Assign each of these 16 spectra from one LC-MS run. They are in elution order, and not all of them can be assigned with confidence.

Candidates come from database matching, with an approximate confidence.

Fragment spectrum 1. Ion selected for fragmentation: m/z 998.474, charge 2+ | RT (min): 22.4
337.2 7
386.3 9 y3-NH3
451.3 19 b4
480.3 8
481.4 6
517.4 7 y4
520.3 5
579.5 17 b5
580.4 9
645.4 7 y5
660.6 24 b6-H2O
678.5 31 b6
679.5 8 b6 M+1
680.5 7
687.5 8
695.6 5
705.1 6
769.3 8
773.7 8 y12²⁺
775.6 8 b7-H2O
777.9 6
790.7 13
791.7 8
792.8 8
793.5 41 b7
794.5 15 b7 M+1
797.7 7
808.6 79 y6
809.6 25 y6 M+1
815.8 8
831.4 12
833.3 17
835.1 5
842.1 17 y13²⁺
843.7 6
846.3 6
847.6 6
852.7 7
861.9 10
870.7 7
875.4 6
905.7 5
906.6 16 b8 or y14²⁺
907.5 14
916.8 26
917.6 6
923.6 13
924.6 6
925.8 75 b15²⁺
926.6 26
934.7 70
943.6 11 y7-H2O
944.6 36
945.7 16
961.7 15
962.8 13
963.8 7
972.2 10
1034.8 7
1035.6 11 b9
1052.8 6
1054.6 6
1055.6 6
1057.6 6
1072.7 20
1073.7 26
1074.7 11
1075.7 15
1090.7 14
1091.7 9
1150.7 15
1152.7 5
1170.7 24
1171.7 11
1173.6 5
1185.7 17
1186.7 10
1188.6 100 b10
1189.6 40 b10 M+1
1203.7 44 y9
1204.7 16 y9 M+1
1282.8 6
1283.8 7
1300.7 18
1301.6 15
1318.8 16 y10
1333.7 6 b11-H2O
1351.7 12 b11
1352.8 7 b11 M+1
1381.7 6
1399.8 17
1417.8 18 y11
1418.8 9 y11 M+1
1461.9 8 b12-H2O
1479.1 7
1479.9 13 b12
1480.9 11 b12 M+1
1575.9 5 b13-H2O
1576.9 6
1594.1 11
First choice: ALEHKVDLEDYKNQQK + a calcium ion in place of two protons (+37.947 Da) (site open)
Assignment confidence: highly likely

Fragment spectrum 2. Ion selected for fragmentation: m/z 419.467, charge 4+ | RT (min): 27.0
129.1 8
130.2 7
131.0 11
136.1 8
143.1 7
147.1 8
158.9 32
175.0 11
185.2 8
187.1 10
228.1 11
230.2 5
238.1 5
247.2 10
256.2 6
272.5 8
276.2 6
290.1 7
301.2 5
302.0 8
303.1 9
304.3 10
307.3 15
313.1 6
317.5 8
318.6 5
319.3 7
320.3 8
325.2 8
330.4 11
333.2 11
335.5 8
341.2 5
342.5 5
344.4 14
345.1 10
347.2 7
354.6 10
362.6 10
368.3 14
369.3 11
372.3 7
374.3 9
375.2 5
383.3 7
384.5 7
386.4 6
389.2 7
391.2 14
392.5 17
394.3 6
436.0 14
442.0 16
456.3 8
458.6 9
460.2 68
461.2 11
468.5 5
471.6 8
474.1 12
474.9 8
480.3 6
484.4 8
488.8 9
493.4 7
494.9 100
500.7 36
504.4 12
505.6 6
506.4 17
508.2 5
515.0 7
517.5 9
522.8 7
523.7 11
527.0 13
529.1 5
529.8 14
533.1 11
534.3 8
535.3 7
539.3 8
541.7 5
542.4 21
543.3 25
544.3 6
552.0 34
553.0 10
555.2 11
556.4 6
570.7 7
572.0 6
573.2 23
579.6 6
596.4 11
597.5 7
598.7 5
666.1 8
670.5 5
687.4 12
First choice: unknown

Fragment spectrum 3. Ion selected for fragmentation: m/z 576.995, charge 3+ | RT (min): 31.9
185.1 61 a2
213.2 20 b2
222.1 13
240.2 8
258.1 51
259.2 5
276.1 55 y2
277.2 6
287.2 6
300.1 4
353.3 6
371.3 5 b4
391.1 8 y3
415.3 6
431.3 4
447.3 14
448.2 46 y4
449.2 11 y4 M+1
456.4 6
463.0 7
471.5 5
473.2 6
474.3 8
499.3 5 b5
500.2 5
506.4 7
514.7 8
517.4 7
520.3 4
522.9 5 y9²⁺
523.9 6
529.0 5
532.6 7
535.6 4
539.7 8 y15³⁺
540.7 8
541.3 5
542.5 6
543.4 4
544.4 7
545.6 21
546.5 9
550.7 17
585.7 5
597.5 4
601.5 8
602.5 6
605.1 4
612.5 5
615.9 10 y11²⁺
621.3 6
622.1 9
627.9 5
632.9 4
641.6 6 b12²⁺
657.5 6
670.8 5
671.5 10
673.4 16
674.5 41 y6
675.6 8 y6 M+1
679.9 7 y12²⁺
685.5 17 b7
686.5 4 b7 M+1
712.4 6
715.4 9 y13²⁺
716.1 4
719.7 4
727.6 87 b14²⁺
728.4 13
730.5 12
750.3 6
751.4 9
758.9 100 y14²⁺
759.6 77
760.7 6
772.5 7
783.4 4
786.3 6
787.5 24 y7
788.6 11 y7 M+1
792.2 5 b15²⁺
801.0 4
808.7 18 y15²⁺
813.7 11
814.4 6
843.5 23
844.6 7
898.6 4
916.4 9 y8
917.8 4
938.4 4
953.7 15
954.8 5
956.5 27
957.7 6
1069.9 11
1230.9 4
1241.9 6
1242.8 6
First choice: LVSAKGEKELLIGN(+0.98)EK
Assignment confidence: almost certain
Modifications: deamidation on N14; Formula: C76H133N19O26; Calculated mass: 1727.9669 Da; Intensity explained: 46%; Backbone bonds with an ion: 13 of 15; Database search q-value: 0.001

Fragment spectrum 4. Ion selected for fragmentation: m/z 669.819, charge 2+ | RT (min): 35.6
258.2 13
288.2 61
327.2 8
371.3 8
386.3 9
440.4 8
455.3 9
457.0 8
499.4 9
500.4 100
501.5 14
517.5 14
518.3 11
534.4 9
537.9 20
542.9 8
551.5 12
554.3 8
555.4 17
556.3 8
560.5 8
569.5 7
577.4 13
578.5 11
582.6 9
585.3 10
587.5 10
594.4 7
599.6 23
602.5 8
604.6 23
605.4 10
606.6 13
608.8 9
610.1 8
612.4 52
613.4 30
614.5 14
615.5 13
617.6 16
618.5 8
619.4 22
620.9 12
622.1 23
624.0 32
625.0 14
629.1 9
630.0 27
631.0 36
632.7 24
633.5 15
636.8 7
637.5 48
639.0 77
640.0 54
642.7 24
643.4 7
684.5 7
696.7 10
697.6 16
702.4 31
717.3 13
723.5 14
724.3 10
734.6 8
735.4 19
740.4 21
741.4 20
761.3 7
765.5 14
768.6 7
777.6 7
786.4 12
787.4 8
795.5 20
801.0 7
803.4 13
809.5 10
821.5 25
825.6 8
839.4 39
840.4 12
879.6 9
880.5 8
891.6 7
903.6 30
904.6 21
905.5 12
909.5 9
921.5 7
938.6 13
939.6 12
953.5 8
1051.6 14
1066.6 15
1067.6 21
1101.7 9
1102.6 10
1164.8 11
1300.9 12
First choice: unidentified

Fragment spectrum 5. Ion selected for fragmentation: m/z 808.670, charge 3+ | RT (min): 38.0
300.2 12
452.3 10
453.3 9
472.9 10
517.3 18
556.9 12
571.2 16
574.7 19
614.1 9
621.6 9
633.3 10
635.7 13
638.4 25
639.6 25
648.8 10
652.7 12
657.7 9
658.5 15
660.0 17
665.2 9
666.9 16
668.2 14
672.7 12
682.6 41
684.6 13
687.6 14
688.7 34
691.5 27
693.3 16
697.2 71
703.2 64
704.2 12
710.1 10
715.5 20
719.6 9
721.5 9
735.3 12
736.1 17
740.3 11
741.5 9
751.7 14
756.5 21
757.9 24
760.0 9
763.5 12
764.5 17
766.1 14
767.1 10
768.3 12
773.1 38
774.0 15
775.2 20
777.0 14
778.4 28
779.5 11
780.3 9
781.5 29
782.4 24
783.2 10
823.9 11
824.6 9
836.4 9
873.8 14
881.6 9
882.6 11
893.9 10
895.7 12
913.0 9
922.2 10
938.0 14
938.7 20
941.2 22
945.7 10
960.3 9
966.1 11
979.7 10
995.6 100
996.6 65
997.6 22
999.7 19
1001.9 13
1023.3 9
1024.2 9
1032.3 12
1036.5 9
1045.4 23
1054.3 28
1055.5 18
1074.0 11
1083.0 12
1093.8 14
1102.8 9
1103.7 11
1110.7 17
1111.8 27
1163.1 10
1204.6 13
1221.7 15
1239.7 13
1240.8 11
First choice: unknown

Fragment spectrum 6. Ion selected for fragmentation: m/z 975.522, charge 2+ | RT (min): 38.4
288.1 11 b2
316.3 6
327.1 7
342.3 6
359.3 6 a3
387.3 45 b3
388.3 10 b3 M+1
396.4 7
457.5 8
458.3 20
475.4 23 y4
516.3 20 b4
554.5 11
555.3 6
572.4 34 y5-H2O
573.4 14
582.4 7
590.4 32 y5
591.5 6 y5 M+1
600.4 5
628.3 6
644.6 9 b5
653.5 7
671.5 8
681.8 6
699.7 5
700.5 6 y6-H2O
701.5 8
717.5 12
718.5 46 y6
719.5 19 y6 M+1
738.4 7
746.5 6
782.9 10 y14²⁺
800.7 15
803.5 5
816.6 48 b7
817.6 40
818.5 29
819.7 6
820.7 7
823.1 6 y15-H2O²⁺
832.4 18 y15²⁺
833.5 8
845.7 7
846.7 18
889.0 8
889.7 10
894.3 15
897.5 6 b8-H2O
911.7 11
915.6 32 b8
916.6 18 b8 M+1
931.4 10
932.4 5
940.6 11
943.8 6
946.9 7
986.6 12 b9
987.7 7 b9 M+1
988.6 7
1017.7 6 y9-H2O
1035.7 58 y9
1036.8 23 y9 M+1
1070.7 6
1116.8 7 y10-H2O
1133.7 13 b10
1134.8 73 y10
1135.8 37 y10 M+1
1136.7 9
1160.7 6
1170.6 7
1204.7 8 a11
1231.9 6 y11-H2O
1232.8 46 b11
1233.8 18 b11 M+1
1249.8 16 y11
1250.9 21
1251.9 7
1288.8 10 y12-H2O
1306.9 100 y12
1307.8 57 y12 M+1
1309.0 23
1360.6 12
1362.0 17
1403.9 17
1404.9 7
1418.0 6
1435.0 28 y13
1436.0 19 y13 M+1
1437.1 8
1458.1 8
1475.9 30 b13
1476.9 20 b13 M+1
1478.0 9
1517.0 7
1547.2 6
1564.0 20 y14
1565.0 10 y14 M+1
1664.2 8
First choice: C(+71.04)LVEKGDVAFVKDQTVK
Assignment confidence: more likely than not

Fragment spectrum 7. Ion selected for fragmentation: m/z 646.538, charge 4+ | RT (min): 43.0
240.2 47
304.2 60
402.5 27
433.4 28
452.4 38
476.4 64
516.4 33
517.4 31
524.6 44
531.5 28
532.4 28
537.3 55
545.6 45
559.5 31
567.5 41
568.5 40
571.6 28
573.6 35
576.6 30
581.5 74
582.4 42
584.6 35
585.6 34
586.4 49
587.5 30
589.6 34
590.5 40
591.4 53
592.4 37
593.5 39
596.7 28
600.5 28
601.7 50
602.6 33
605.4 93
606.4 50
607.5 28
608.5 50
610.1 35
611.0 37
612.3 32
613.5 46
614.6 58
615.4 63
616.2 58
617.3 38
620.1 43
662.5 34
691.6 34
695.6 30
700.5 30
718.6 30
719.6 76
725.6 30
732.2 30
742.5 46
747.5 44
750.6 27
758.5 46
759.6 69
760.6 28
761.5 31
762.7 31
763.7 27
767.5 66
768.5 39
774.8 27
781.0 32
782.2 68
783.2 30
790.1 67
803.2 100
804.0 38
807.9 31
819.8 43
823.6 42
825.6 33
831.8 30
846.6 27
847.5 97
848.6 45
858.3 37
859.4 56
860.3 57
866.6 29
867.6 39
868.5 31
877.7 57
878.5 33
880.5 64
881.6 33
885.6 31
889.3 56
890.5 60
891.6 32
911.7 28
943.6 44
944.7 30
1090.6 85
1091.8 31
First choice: none found

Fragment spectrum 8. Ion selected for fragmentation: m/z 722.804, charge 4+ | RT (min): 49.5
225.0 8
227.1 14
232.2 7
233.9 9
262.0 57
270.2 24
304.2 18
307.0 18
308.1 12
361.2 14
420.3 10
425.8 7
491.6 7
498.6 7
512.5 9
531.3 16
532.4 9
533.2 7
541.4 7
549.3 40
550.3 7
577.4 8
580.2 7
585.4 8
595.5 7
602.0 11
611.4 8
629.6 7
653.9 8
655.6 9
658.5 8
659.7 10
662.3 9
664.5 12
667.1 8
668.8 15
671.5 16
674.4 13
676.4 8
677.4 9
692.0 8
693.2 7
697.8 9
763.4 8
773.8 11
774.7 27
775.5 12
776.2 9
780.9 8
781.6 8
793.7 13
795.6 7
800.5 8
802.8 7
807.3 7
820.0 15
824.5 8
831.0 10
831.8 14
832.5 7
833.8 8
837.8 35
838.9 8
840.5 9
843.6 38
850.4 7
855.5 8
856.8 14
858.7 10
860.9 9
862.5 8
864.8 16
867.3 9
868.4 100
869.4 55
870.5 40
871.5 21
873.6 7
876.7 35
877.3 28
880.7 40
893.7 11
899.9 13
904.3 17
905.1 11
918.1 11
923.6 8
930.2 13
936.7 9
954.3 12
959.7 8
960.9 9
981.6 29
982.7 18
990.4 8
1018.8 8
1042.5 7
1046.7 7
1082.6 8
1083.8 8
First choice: unknown

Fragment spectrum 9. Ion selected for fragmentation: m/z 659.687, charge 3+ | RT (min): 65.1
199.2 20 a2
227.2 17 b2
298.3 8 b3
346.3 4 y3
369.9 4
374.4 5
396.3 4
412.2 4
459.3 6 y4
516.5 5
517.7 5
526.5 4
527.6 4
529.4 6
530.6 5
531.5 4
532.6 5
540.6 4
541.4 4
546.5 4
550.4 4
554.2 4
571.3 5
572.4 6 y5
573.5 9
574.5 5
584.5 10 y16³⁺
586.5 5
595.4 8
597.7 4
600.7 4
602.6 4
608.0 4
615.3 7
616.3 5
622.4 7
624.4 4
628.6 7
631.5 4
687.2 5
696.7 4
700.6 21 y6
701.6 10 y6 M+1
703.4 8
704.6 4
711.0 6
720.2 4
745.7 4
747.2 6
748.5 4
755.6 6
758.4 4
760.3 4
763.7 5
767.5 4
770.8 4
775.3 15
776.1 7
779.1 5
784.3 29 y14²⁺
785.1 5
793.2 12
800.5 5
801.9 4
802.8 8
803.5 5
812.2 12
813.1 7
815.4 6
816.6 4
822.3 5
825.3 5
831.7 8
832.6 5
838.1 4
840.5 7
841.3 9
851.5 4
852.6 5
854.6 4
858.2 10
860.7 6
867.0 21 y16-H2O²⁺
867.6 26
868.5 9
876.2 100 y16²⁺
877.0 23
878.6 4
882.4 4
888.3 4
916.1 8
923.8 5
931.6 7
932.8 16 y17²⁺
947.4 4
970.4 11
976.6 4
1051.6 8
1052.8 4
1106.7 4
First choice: IIALGHSGFEVDKLIAQK and a calcium ion in place of two protons (+37.947 Da), position not fixed by the fragments
Assignment confidence: highly likely

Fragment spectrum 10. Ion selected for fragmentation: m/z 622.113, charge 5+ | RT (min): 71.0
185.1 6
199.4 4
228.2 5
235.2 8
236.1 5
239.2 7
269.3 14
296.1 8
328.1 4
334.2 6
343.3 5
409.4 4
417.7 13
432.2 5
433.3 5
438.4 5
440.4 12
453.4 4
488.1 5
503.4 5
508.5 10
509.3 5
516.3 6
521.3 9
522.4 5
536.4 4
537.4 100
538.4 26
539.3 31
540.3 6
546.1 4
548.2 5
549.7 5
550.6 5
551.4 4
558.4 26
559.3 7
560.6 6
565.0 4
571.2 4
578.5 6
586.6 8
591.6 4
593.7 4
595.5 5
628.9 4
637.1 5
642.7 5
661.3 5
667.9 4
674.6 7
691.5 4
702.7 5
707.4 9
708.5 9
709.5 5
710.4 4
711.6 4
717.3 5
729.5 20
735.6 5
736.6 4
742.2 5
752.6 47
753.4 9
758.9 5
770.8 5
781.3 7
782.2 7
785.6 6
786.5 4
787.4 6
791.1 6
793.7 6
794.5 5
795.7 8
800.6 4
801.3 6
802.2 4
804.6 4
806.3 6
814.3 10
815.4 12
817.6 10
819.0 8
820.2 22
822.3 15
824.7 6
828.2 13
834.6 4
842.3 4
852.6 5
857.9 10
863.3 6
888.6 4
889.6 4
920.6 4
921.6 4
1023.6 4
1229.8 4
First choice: unassigned

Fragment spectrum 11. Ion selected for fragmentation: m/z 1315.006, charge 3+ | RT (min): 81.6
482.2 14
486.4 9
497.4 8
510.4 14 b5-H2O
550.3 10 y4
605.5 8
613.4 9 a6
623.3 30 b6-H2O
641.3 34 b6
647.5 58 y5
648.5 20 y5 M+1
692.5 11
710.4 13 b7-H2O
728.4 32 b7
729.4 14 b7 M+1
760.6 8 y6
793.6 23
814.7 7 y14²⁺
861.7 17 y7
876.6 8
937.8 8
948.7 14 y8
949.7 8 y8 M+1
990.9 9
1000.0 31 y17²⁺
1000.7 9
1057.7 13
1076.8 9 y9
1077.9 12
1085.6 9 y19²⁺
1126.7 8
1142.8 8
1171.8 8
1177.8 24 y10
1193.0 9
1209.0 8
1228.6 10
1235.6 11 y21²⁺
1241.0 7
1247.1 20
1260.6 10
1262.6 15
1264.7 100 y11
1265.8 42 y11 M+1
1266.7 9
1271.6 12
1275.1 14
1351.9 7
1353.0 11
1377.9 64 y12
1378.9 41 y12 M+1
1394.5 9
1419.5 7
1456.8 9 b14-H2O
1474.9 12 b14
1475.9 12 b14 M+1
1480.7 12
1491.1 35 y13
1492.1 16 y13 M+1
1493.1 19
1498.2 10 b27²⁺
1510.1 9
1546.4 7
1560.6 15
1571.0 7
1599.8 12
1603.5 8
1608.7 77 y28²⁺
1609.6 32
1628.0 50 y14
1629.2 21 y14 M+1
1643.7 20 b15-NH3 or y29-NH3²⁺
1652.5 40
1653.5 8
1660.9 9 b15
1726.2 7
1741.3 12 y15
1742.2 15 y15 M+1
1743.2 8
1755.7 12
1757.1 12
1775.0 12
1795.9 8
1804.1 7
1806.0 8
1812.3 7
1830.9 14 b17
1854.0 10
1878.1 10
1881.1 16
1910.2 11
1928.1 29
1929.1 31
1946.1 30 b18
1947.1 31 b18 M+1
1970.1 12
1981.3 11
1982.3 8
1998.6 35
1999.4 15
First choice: EGFGHLSPTGNTEFWLGN(+0.98)EKIHLISTQSTIPYVLR
Assignment confidence: highly likely
Modifications: deamidation on N18; Formula: C180H272N46O54; Calculated mass: 3941.9952 Da; Intensity explained: 57%; Backbone bonds with an ion: 19 of 34

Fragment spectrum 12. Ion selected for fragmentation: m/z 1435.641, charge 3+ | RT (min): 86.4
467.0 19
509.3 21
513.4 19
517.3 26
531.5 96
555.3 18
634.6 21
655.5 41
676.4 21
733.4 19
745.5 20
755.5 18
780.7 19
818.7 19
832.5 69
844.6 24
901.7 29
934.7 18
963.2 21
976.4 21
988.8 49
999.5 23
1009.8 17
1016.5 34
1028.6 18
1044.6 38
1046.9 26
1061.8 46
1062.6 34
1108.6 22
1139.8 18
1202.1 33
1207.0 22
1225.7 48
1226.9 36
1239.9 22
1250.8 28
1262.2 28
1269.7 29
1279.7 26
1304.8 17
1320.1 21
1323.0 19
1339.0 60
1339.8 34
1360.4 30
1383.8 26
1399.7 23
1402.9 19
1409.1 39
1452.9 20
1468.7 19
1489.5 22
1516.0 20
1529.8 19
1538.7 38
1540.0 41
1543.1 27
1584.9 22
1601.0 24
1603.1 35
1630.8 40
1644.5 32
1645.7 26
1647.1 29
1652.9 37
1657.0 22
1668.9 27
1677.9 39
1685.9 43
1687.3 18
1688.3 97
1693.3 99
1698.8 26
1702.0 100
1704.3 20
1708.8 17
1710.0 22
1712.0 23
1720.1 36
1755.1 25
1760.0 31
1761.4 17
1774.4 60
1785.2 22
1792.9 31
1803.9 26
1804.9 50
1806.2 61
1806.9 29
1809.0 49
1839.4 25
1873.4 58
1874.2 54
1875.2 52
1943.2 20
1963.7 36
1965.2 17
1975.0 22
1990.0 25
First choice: not identified

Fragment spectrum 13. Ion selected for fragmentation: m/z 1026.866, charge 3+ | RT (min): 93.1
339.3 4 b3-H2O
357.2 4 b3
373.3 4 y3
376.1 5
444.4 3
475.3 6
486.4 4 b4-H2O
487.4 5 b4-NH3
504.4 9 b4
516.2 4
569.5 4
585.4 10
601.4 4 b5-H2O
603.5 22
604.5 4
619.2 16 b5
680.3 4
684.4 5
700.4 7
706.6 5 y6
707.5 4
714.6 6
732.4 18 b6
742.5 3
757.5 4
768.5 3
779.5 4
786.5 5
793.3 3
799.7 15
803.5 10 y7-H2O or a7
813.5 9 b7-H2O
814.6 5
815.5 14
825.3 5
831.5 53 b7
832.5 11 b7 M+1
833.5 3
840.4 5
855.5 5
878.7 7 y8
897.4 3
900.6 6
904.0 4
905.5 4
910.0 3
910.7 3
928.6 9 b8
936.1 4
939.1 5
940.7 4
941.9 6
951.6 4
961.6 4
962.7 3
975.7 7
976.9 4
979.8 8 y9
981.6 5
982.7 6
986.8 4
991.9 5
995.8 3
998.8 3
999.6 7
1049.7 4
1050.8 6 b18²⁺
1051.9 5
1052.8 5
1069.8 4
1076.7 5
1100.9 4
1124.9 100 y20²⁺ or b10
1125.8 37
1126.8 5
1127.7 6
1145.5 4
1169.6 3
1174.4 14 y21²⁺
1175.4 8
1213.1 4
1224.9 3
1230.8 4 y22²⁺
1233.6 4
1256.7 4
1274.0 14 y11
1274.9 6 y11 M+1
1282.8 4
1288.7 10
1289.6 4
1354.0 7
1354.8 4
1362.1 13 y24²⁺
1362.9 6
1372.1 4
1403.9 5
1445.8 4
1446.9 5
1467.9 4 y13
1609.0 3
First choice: VEKFDLVPVPPNLYGDFFTGDAYVILK, carrying a sodium ion in place of a proton (+21.982 Da) at an undetermined site
Assignment confidence: highly likely

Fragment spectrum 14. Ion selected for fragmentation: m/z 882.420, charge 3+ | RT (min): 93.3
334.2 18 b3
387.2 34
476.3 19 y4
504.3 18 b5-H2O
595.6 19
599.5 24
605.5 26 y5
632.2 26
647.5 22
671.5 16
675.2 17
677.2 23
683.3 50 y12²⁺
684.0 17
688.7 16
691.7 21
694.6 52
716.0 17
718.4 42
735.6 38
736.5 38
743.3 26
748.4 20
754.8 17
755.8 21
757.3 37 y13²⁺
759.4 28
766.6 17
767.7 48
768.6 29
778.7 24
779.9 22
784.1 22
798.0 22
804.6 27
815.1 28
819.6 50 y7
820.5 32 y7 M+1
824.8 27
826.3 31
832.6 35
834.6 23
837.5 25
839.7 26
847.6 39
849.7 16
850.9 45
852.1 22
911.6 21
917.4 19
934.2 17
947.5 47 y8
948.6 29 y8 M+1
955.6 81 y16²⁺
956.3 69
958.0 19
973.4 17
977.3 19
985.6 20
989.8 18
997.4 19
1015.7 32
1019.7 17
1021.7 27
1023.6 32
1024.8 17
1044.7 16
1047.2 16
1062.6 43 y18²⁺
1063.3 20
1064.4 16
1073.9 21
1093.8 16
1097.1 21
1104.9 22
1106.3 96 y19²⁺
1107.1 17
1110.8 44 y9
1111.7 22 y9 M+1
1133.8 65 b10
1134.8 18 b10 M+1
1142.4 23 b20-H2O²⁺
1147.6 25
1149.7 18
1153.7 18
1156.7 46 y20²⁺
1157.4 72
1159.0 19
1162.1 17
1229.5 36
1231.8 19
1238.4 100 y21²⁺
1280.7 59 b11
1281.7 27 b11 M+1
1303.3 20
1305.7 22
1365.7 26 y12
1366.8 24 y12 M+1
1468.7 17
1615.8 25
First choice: GIYTSDVFDLFPGTYQTLEMTPK with a sodium ion in place of a proton (+21.982 Da); the site is not settled
Assignment confidence: highly likely

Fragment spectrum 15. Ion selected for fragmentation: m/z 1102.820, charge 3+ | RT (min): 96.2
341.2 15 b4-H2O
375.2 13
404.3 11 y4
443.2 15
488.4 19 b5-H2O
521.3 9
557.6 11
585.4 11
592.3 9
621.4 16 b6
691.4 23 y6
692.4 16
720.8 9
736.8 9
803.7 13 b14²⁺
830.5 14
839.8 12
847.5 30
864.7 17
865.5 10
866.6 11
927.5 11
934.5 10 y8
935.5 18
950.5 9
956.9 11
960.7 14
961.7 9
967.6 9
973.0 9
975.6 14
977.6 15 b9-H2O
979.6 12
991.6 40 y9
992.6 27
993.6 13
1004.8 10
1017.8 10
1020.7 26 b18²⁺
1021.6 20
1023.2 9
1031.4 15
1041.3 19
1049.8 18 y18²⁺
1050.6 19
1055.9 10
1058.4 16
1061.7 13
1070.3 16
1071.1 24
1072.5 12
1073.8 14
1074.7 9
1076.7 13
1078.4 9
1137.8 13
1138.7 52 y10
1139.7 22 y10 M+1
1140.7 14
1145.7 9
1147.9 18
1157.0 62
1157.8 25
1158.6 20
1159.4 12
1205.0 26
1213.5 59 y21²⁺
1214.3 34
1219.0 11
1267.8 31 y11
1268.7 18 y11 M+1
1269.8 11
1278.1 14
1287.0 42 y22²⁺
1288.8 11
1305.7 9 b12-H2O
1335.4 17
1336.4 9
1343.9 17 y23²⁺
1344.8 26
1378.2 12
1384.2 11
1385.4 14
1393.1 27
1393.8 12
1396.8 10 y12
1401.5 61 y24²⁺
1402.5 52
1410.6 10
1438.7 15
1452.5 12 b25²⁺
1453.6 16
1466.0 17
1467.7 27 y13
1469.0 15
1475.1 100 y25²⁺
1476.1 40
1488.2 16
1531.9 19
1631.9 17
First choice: SGTIFDNFLITNDEAYAEEFGNETWGVTK with a potassium ion in place of a proton (+37.956 Da) (unlocalised)
Assignment confidence: highly likely

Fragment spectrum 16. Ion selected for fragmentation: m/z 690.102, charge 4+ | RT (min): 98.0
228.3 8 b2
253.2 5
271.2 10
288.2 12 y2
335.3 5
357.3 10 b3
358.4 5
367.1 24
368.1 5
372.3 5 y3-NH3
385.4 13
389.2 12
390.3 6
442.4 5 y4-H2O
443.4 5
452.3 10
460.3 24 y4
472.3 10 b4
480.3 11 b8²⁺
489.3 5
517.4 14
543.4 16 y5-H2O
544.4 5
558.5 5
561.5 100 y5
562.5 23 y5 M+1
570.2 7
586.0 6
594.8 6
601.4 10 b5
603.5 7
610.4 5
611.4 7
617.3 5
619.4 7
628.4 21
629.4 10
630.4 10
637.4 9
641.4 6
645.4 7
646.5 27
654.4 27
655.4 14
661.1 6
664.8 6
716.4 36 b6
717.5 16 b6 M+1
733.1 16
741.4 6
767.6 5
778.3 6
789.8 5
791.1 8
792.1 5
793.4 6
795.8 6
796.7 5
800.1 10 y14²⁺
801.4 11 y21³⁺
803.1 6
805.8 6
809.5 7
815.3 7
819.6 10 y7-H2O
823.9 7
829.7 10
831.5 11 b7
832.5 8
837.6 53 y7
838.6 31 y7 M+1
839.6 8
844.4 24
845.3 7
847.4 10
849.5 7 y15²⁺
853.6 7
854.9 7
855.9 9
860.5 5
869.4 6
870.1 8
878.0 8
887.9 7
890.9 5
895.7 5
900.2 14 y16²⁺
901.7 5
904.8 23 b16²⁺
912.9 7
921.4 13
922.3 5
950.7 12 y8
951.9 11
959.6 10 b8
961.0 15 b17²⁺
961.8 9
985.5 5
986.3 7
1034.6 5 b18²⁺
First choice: VKEDEDDKTVLDLAVVLFETATLR + a calcium ion in place of two protons (+37.947 Da) (site open)
Assignment confidence: highly likely

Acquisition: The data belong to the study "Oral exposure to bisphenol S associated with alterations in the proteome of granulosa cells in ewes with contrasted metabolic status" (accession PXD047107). Material from Ovis aries was analysed. Conditions of this sample: strain: Ile-de-France; material: granulosa cells from preovulatory follicles; fraction: gel band 1. The protease here was trypsin. Which instrument? LTQ Orbitrap Velos. Fragment masses are of low resolution, good to about 0.5 m/z.